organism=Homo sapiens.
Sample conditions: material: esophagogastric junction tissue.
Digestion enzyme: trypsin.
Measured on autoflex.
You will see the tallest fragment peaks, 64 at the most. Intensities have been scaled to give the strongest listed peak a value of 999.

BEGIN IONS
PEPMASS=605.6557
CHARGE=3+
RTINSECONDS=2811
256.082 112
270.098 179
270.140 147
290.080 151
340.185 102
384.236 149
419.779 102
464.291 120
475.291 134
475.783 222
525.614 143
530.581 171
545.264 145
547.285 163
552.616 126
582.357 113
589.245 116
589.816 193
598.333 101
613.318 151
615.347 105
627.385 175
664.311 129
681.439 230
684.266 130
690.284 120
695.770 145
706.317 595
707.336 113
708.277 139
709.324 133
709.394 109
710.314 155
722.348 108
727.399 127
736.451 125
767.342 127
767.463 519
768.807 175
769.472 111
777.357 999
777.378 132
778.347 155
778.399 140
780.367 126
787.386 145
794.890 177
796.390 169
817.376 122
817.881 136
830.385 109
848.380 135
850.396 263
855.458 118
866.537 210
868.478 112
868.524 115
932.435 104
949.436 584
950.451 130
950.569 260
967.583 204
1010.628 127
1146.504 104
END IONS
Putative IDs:
1. IKPEIVSVTAAC[Carbamidomethyl]EELR 90%
PTMs: carbamidomethylation on C12
Theoretical neutral mass: 1813.9608 Da
Mass error: -8.5 ppm
Share of listed intensity explained: 40%
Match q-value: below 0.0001
Order not shown by the fragments: I1-K2, P3-S7, C12-R16
Fragment annotation: 706.32 [y5] | 777.36 [y6] | 848.38 [y7] | 949.44 [y8] | 787.39 [y14(2+)] | 767.46 [b7] | 384.24 [b7(2+)] | 866.54 [b8] | 967.58 [b9] | 830.39 [y7-H2O] | 778.40 [y14-H2O(2+)] | 950.57 [b9-NH3] | 475.29 [b9-H2O(2+)] | 475.78 [b9-NH3(2+)] | 340.19 [internal PEI]